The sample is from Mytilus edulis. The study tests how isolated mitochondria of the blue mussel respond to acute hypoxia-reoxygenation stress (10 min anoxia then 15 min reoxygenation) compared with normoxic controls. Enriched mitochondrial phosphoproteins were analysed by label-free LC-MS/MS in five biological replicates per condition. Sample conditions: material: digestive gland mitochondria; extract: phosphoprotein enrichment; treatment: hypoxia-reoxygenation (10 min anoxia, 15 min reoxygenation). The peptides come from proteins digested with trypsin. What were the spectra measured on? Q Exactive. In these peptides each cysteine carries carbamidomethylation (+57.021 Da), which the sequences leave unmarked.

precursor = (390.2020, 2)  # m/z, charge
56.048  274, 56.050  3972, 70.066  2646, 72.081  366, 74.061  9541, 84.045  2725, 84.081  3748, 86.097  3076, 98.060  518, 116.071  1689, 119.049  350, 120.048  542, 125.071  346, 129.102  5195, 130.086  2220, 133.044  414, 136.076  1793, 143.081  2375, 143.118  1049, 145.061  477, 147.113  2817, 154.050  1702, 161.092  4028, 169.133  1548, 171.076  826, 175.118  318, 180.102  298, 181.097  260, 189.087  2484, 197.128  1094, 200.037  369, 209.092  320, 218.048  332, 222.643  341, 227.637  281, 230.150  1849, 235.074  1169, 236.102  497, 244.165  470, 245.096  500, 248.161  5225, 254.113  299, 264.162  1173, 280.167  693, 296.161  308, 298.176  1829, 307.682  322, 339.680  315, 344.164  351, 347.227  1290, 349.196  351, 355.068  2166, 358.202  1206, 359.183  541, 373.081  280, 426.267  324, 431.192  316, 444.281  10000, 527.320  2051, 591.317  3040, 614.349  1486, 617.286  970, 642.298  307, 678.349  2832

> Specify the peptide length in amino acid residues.
7 residues in total.

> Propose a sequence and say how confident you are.
TSM[Oxidation]PVTK, almost certain, 99%

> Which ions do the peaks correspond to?
147.113: y1; 248.161: y2; 347.227: y3; 444.281: y4; 222.643: y4^2; 591.317: y5; 296.161: y5^2; 678.349: y6; 339.680: y6^2; 189.087: b2; 129.102: y1-H2O; 130.086: y1-NH3; 230.150: y2-H2O; 426.267: y4-H2O; 527.320: y5-CH4SO; 264.162: y5-CH4SO^2; 614.349: y6-CH4SO; 171.076: b2-H2O; 74.061: a1; 161.092: a2; 358.202: precursor-CH4SO^2; 169.133: int. PV-CO; 197.128: int. PV; 235.074: int. SM[Oxidation]; 245.096: int. M[Oxidation]P; 280.167: int. PVT-H2O; 298.176: int. PVT; 344.164: int. M[Oxidation]PV; 431.192: int. SM[Oxidation]PV; 70.066: immonium P; 72.081: immonium V; 84.081: immonium K-NH3

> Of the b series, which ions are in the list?
b2.